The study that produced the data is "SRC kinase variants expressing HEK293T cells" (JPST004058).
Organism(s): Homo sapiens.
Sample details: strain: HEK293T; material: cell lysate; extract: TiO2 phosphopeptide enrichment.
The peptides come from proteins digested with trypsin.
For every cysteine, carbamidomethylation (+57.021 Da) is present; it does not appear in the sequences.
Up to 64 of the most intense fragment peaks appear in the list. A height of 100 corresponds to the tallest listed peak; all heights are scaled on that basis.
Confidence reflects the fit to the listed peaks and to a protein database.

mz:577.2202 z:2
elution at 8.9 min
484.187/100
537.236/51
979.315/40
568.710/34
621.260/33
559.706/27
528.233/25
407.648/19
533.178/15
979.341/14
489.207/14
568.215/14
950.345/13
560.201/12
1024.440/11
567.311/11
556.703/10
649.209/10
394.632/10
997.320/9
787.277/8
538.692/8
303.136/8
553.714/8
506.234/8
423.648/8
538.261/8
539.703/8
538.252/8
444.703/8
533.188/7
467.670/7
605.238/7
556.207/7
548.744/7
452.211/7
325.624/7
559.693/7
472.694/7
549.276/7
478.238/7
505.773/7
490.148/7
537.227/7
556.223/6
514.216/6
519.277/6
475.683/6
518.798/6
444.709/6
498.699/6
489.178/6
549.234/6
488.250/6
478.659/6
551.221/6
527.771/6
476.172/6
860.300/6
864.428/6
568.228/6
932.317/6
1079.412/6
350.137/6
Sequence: GEYRDY[Phospho]DR
Assignment confidence: high
Formula: C45H65N14O20P | Calculated monoisotopic mass: 1152.4237 Da | Error: +1.8 ppm | Bonds covered: 5 of 7 | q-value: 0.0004 | Protein: Serrate RNA effector molecule homolog (SRRT, Q9BXP5) | Position in protein: 53-60 | Measured neutral mass: 1152.426 Da
Assigned peaks:
ion	m/z
y3	533.18
y6^2	484.19
b3	350.14
b4	506.23
b5	621.26
b7	979.32
y5-17	787.28
y6-17	950.35
y6-17^2	475.68
y7-18^2	539.70
b4-17	489.21
b6-18^2	423.65
a4	478.24
precursor-98^2	528.23
precursor-18^2	568.22
precursor-17^2	568.71